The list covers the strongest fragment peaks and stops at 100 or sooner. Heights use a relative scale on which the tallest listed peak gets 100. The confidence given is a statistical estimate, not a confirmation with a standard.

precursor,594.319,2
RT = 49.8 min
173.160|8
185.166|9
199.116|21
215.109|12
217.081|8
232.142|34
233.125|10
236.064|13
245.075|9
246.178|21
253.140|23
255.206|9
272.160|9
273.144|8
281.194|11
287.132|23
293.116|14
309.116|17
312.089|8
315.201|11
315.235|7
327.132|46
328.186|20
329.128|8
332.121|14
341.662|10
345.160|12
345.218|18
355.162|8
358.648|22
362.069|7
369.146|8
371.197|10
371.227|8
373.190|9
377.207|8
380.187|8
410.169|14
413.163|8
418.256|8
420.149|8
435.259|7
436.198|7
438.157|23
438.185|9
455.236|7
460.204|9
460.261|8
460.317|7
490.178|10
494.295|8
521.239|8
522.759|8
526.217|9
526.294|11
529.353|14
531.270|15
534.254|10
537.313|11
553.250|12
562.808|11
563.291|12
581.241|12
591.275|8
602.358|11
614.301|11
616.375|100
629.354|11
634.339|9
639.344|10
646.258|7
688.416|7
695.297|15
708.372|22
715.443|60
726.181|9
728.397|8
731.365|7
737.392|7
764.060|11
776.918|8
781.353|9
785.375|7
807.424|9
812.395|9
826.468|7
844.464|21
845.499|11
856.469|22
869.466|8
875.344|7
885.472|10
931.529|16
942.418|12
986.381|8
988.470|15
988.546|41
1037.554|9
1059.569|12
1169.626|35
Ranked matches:
  QAGSEVSALLGR: almost certain, 99%
Elemental formula: C49H86N16O18
Calculated mass: 1186.6306 Da
Bonds covered: 8 of 11
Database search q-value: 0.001
Observed mass: 1186.623 Da
Specificity: one end was not made by the enzyme
Order not fixed by the main ion series: S4-E5, A8-L9, G11-R12
Assigned peaks: 232.142 y2; 345.218 y3; 529.353 y5; 616.375 y6; 715.443 y7; 931.529 y9; 988.546 y10; 1059.569 y11; 826.468 y8-H2O; 327.132 b4-NH3; 272.160 internal SAL; 371.227 internal VSAL

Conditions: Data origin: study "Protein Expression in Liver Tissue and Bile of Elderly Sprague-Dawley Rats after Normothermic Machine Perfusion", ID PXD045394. The sample was prepared from Rattus norvegicus. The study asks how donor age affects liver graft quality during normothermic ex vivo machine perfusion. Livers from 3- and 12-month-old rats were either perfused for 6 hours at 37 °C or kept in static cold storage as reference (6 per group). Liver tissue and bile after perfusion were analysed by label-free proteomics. Recorded for this sample: strain: Sprague-Dawley; material: liver tissue. Peptides were generated by digestion with trypsin. Acquisition was done on impact II.